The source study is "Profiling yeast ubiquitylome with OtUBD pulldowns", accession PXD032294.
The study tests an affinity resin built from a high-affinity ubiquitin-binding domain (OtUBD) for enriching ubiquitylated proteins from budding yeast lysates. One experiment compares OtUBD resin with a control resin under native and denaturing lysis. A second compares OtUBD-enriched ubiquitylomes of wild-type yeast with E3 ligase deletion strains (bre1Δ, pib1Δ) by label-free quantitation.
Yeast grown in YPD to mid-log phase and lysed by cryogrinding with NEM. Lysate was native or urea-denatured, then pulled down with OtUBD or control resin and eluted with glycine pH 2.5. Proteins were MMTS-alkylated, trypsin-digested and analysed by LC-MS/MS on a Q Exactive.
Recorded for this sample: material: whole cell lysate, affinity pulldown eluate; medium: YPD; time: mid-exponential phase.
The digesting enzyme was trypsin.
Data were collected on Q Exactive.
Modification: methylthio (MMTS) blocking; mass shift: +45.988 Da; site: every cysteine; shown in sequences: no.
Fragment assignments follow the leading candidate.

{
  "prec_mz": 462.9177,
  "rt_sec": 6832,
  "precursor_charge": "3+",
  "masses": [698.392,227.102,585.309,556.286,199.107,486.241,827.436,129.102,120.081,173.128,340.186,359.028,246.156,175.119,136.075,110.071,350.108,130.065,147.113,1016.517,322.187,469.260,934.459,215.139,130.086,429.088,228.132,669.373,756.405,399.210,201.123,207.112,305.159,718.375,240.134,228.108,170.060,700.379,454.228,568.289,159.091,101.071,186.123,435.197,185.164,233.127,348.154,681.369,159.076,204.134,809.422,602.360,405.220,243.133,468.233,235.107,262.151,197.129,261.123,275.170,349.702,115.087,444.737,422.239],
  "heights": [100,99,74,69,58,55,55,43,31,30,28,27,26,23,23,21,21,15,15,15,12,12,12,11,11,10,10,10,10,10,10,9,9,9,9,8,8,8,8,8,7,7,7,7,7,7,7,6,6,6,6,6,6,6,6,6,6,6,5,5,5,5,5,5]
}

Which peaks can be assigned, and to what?
immonium F at 120.081, immonium Y at 136.075, y1 at 175.119, a2 at 215.139, b2 at 243.133, y2-NH3 at 305.159, y2 at 322.187, internal-PYS at 348.154, y3 at 469.260, y4 at 556.286, y5 at 669.373, b6 at 718.375, y6 at 756.405, y8 at 1016.517

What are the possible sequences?
1. LEKPYSISFFR, confident, 99%

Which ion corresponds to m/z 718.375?
mz=718.375; ion=b6; description=the first 6 residues (LEKPYS), charge 1+

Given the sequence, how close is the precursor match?
The m/z should be 462.9187 in theory, so the error is -2.2 ppm.

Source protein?
E3 ubiquitin-protein ligase UBR1 (UBR1, P19812), residues 1423 to 1433.

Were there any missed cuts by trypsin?
Missed cleavages: none.